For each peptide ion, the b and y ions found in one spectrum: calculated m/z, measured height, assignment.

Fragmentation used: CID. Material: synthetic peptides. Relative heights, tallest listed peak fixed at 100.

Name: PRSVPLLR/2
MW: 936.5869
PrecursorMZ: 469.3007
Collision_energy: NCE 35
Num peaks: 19
175.12 80 y1
220.63 1 b4^2+
249.67 4 y4^2+
254.16 38 b2
269.16 10 b5^2+
288.20 11 y2
299.21 3 y5^2+
325.70 9 b6^2+
341.19 13 b3
382.24 11 b7^2+
401.29 5 y3
420.77 30 y7^2+
440.26 40 b4
498.34 46 y4
537.31 5 b5
597.41 24 y5
650.40 58 b6
684.44 93 y6
763.48 100 b7

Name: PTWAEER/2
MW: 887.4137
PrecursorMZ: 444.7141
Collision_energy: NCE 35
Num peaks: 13
175.12 4 y1
199.11 21 b2
304.16 24 y2
345.66 3 y5^2+
385.19 5 b3
396.19 7 y6^2+
433.20 34 y3
456.22 2 b4
504.24 30 y4
585.27 12 b5
690.32 100 y5
714.31 2 b6
791.37 21 y6

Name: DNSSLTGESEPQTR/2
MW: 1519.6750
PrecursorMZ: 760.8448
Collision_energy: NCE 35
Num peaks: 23
276.17 2 y2
404.14 2 b4
501.28 100 y4
502.74 22 y9^2+
517.23 4 b5
602.79 2 y11^2+
618.27 9 b6
630.32 22 y5
646.31 12 y12^2+
675.29 3 b7
703.33 3 y13^2+
717.35 38 y6
804.34 12 b8
846.40 11 y7
891.37 8 b9
903.42 46 y8
1004.46 54 y9
1020.41 29 b10
1117.46 11 b11
1204.58 5 y11
1245.52 2 b12
1291.61 1 y12
1346.57 2 b13